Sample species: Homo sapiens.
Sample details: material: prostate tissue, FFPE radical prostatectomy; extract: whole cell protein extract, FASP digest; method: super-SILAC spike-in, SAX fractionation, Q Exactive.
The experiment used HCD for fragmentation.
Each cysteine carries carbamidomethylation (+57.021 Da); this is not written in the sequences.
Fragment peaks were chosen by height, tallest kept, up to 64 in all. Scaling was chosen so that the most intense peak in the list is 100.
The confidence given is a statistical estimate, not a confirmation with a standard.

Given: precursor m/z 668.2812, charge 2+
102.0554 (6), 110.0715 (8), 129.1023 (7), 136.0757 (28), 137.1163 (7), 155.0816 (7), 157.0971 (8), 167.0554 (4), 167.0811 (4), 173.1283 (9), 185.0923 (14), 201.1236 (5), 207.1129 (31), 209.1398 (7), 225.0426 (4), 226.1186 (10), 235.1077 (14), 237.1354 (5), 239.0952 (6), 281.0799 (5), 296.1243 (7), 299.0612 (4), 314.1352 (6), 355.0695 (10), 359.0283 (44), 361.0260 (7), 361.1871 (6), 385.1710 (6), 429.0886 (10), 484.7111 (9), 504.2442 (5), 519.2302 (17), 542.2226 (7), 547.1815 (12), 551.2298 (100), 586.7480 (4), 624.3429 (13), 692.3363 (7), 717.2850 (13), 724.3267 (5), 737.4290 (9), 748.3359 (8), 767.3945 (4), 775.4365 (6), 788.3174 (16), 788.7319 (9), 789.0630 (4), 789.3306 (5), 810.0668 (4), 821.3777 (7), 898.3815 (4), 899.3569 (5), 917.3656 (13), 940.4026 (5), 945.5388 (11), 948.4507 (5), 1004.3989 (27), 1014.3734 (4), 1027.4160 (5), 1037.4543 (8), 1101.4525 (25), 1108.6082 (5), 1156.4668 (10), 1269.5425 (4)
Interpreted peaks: 102.06 Imm-E | 110.07 Imm-H | 136.08 Imm-Y | 157.10 internal-PS-CO | 167.08 internal-PS-H2O | 185.09 internal-PS | 207.11 a2 | 235.11 b2 | 281.08 y2 | 296.12 internal-PSE-H2O | 314.14 internal-PSE | 385.17 internal-APSE | 519.23 y10-CH4SO++ | 542.22 y10-H2O++ | 547.18 y4 | 551.23 y10++ | 586.75 y11++ | 717.29 y6 | 724.33 y7-CH4SO | 788.32 y7 | 899.36 y8-H2O | 917.37 y8 | 940.40 y9-CH4SO | 1004.40 y9 | 1037.45 y10-CH4SO | 1101.45 y10
Putative peptide: YAPSEAGLHEM[+15.9949]D [99%]
Modified residues: oxidation on M11
Chemical formula: C56H82N14O22S
Error: +2.2 ppm
From protein: Filamin-A (FLNA, P21333)
Location: 1832-1843
Observed mass: 1334.548 Da
Order taken from the database: G7-L8, H9-E10, M11-D12